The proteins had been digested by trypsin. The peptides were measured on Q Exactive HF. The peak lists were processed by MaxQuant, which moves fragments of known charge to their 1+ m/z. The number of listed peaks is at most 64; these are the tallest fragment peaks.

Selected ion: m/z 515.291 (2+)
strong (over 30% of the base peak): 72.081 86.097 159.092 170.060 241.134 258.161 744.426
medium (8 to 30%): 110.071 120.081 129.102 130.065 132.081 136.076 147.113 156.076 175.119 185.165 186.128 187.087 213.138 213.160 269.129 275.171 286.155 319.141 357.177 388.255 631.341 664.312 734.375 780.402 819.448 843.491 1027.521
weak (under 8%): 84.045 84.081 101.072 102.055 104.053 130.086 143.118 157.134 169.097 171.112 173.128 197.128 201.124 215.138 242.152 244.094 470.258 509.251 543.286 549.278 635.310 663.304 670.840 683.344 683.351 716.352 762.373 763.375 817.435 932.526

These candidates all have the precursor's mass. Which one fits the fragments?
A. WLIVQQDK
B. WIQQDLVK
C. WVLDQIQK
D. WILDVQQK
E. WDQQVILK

Select C (WVLDQIQK). Matched b and y ions per candidate: 2 for A, 2 for B, 7 for C, 3 for D and 2 for E.

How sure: near certain, 99%
Fragment assignments:
immonium V: 72.081
immonium Q-NH3: 84.045
immonium K-NH3: 84.081
immonium L/I: 86.097
immonium Q: 101.072
y1-H2O+: 129.102
y1-NH3+: 130.086
y1+: 147.113
immonium W: 159.092
int(VL-CO): 185.165
int(VL): 213.160
int(QI): 242.152
int(DQ): 244.094
a2+: 258.161
y2+: 275.171
b2+: 286.155
int(LDQ): 357.177
y3+: 388.255
int(LDQI): 470.258
y5+: 631.341
y6+: 744.426
y7+: 843.491